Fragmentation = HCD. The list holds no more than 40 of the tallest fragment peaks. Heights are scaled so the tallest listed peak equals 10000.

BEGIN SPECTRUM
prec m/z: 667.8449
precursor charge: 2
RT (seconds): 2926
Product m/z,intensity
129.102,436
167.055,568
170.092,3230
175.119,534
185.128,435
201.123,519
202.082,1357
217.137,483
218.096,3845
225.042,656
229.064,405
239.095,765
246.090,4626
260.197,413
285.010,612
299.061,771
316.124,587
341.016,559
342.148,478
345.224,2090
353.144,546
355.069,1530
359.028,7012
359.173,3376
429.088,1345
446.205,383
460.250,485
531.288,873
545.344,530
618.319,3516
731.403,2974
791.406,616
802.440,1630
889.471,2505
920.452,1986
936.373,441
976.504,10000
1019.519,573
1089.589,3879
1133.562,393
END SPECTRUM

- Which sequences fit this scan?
  NMISSAISADLGR
Confidence: 90%

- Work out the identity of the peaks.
  175.119: y(1)
345.224: y(3)
460.250: y(4)
531.288: y(5)
618.319: y(6)
731.403: y(7)
802.440: y(8)
889.471: y(9)
976.504: y(10)
1089.589: y(11)
246.090: b(2)
359.173: b(3)
446.205: b(4)
229.064: b(2)-17
342.148: b(3)-17
218.096: a(2)
185.128: int AI
201.123: int IS

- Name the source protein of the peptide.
  Sugar phosphate exchanger 3 (SLC37A3, Q8NCC5), residues 400 to 412.

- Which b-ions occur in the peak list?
  b2, b3 and b4.

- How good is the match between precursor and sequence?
  A theoretical m/z of 667.8403 puts the error at +6.9 ppm.

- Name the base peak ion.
  You are looking at y(10) at m/z 976.504, which corresponds to the last 10 residues (SSAISADLGR), charge 1+.